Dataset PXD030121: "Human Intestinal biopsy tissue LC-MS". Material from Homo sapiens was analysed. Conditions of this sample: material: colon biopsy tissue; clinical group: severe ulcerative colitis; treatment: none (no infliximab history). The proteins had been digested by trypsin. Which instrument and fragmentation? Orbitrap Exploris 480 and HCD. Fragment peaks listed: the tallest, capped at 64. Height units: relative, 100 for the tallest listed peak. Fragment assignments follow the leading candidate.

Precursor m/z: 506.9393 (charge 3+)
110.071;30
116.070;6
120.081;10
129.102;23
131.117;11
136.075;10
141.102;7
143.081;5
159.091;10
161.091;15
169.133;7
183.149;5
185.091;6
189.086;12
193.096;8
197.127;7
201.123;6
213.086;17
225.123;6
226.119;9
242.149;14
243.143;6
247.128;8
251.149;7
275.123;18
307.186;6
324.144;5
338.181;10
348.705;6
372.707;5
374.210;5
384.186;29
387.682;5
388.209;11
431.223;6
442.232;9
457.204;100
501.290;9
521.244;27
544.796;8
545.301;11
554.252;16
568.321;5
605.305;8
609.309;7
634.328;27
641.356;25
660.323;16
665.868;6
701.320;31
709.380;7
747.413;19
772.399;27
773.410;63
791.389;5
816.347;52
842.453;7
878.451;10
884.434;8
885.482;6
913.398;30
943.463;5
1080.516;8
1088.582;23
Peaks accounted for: 247.128 -> y2 | 384.186 -> y3 | 521.244 -> y4 | 634.328 -> y5 | 747.413 -> y6 | 374.210 -> y6^2 | 878.451 -> y7 | 1088.582 -> y9 | 544.796 -> y9^2 | 665.868 -> y11^2 | 709.380 -> y12^2 | 189.086 -> b2 | 431.223 -> b4 | 641.356 -> b6 | 772.399 -> b7 | 885.482 -> b8 | 568.321 -> b10^2 | 161.091 -> a2 | 388.209 -> internal-IHH | 501.290 -> internal-IIHH | 110.071 -> Imm-H
Leading candidate: TSNKPLMIIHHLD
Estimated confidence: high, 99%
Modified residues: none; Intensity explained: 34%; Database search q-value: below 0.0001; Protein: Anterior gradient protein 2 homolog (AGR2, O95994); Residues the ladder does not order: N3-K4, P5-L6, L12-D13